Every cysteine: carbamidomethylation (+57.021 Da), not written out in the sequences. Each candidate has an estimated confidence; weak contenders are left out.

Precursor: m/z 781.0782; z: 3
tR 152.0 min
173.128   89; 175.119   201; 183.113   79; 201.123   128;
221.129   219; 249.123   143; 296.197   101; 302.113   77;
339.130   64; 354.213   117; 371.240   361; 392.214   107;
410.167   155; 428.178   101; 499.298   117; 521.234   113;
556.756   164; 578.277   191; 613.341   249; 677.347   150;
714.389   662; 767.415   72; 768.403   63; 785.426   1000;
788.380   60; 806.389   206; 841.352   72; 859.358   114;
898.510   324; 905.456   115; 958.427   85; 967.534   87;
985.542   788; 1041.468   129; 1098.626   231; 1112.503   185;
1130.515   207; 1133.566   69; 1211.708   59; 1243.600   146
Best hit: DGPSAGCTIVTALLSLATNQPVR, 0.99
Modifications: only the fixed ones; Error: +0.9 ppm; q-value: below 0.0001; Protein match: Lon protease homolog, mitochondrial (LONP1, A0A8P4G4S7); Position in protein: 905-927; Precursor neutral mass: 2340.213 Da
Marked peaks: 173.128 -> int. VT-CO, 175.119 -> y1, 183.113 -> int. VT-H2O, 201.123 -> int. VT, 339.130 -> b4-H2O, 354.213 -> y3-NH3, 371.240 -> y3, 410.167 -> b5-H2O, 428.178 -> b5, 499.298 -> y4, 613.341 -> y5, 714.389 -> y6, 767.415 -> y7-H2O, 768.403 -> y7-NH3, 785.426 -> y7, 841.352 -> b9-H2O, 859.358 -> b9, 898.510 -> y8, 958.427 -> b10, 967.534 -> y9-H2O, 985.542 -> y9, 1041.468 -> b11-H2O, 1098.626 -> y10, 1112.503 -> b12-H2O, 1130.515 -> b12, 1211.708 -> y11, 1243.600 -> b13
Probably mixed in: TFFPETWIWDLVEVGESGTK, 3+, precursor 781.05. Ions: 249.123 -> b2, 392.214 -> y4, 578.277 -> y6, 677.347 -> y7, 806.389 -> y8, 905.456 -> y9, 1133.566 -> y11

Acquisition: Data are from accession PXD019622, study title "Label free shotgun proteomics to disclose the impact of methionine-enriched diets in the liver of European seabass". Source organism: Dicentrarchus labrax. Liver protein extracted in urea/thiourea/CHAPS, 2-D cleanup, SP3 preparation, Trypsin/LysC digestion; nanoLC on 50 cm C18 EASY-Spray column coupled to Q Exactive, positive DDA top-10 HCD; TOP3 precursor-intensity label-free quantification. Recorded for this sample: material: liver; time: 85 days of feeding. Digestion was done with trypsin. Measured on Q Exactive.